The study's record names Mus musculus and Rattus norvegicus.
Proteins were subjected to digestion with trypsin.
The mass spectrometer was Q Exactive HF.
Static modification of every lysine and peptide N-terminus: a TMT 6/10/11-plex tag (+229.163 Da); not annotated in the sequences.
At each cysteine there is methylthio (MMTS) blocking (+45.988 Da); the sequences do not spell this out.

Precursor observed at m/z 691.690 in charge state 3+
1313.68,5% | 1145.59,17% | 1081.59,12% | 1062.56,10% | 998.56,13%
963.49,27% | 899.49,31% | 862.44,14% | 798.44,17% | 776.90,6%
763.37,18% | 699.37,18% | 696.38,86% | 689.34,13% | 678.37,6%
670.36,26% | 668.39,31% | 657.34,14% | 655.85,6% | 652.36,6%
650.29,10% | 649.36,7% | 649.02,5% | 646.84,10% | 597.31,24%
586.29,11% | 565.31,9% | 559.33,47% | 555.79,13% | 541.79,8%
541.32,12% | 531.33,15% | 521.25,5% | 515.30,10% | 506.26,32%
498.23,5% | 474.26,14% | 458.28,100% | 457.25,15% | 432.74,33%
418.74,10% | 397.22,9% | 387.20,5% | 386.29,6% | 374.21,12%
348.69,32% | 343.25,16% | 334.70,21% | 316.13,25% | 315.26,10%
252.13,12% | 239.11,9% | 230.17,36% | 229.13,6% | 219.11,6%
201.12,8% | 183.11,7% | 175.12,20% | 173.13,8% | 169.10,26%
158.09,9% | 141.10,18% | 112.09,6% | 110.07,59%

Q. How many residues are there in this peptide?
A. Residue count: 17.

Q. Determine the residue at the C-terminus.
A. Arginine [R].

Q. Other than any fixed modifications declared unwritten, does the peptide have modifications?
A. Yes, oxidation on M7 and oxidation on M13.

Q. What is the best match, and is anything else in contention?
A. LDTHPAM(ox)VTVLEM(ox)GAAR, probability 99%

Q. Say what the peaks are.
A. 458.28 [b2], 696.38 [b4], 110.07 [immonium H], 559.33 [b3], 230.17 [cleaved tag], 432.74 [b6^2], 506.26 [b7^2], 348.69 [b4^2], 668.39 [a4], 899.49 [y9-64], 963.49 [y9], 670.36 [parent-64^3], 169.10 [int. PA], 316.13 [int. PAM(ox)], 597.31 [b9-18^2], 175.12 [y1], 699.37 [y7-64], 141.10 [int. PA-28], 763.37 [y7], 798.44 [y8-64], 1145.59 [y11-64], 343.25 [b1], 531.33 [a3], 457.25 [y5-64], 657.34 [y13-64^2], 862.44 [y8], 998.56 [y10-64], 555.79 [b8^2], 689.34 [y13^2], 541.32 [b3-18], 374.21 [y4], 586.29 [y6-64], 1062.56 [y10], 315.26 [a1], 650.29 [y6], 646.84 [b10-18^2], 397.22 [b5^2], 158.09 [y1-17], 239.11 [int. TH], 173.13 [int. VT-28], 201.12 [int. VT], 183.11 [int. VT-18], 678.37 [b4-18], 655.85 [b10^2], 776.90 [b12^2], 229.13 [y2-17], 112.09 [immonium R-17], 521.25 [y5], 1313.68 [y13-64]